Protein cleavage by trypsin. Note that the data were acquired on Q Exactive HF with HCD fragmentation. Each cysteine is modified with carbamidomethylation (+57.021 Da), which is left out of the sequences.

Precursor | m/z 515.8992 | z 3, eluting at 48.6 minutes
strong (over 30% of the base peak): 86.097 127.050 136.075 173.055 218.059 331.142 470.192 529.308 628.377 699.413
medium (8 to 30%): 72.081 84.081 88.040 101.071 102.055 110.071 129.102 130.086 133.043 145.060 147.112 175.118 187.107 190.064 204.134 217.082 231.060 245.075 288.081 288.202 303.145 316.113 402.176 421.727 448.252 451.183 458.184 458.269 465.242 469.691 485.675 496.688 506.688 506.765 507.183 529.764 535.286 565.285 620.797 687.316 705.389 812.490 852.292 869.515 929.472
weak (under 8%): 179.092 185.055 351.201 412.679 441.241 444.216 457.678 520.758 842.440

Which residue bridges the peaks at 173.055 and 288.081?
A difference of 115.026 is observed; it matches aspartate (D), residue mass 115.027.

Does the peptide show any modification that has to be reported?
No modification to report.

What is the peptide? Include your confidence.
GDDEAESHGLSPFGK, probability 99%

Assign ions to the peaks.
y1: 147.11
y2: 204.13
y3: 351.20
y4: 448.25
y5: 535.29
y7: 705.39
y8: 842.44
y8^2+: 421.73
y9: 929.47
y9^2+: 465.24
y10^2+: 529.76
y11^2+: 565.29
y13^2+: 687.32
b2: 173.06
b3: 288.08
y1-H2O: 129.10
y1-NH3: 130.09
y2-NH3: 187.11
y10-H2O^2+: 520.76
y12-H2O^2+: 620.80
a2: 145.06
int(DEA): 316.11
immonium K-NH3: 84.08
immonium L/I: 86.10
immonium D: 88.04
immonium E: 102.06
immonium H: 110.07
Looks chimeric with: CGIAVAPVSR (2+), giving y1 175.12, b2 218.06, b3 331.14, b4 402.18, y4 458.27, y5 529.31, y6 628.38, y7 699.41, y8 812.49, y9 869.52